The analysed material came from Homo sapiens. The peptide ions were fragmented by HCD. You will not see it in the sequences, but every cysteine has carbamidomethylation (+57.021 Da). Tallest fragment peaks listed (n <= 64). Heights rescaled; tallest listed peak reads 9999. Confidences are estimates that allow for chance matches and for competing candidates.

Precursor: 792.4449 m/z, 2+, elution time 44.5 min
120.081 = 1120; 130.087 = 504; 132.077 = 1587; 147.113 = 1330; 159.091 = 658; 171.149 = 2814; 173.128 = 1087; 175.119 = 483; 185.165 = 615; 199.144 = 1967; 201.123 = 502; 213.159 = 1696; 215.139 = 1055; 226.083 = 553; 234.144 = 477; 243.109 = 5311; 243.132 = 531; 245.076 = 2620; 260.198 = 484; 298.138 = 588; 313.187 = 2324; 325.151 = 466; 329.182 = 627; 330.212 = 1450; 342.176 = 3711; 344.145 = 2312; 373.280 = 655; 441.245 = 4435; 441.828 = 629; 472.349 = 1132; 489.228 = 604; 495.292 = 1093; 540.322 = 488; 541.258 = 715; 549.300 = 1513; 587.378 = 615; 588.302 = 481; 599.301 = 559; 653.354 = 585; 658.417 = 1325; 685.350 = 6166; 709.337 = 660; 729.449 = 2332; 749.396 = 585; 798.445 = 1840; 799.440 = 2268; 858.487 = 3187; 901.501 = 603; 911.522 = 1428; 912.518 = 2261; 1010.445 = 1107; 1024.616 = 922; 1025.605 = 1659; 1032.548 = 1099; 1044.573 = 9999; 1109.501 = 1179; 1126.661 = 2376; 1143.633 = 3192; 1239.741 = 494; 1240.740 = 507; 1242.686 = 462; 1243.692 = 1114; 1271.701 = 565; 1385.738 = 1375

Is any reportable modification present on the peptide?
None.

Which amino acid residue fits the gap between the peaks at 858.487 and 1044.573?
The gap equals 186.086 and corresponds to tryptophan (W), which has a residue mass of 186.079.

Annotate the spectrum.
147.113: y1
260.198: y2
373.280: y3
472.349: y4
587.378: y5
658.417: y6
729.449: y7
858.487: y8
1044.573: y9
1143.633: y10
1271.701: y11
1385.738: y12
199.144: b2
313.187: b3
441.245: b4
130.087: y1-NH3
171.149: a2
342.176: VNQ internal
159.091: imm W

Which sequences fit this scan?
VVNQVWEAADVLIK
Match confidence: 0.99

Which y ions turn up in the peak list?
y1, y2, y3, y4, y5, y6, y7, y8, y9, y10, y11 and y12.

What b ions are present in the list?
b2, b3 and b4.